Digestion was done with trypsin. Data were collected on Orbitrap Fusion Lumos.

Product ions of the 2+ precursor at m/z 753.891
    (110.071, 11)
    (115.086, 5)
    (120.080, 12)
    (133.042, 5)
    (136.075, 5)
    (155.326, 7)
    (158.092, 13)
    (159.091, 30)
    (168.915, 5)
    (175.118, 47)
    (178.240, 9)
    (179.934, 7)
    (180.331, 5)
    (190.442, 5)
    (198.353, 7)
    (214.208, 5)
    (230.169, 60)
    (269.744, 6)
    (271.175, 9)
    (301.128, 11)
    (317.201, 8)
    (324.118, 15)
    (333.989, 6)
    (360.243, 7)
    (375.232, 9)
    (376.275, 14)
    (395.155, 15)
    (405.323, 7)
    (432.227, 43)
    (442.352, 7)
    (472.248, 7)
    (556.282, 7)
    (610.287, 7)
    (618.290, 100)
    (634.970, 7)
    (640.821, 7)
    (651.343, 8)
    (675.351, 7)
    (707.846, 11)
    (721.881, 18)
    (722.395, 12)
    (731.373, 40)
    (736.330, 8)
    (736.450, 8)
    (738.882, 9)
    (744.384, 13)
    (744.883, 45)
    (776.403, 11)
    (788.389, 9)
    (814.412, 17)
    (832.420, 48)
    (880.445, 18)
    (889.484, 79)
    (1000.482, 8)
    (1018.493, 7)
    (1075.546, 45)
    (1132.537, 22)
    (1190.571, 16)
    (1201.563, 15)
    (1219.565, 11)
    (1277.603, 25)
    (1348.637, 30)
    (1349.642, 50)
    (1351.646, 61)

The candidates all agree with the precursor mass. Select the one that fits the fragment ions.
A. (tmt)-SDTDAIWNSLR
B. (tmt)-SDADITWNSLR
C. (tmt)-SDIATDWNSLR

Choice B, (tmt)-SDADITWNSLR.

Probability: 99%
Peaks accounted for: y1-NH3+ at 158.09, W immonium at 159.09, y1+ at 175.12, whole tag at 230.17, y2-NH3+ at 271.18, internal WN at 301.13, b1+ at 317.20, y3+ at 375.23, b2+ at 432.23, y4-NH3+ at 472.25, b4+ at 618.29, y5+ at 675.35, b5+ at 731.37, prec-H2O++ at 744.88, y6+ at 776.40, b6-H2O+ at 814.41, b6+ at 832.42, y7+ at 889.48, b7-H2O+ at 1000.48, b7+ at 1018.49, y9+ at 1075.55, b8+ at 1132.54, y10+ at 1190.57, b9-H2O+ at 1201.56, b9+ at 1219.57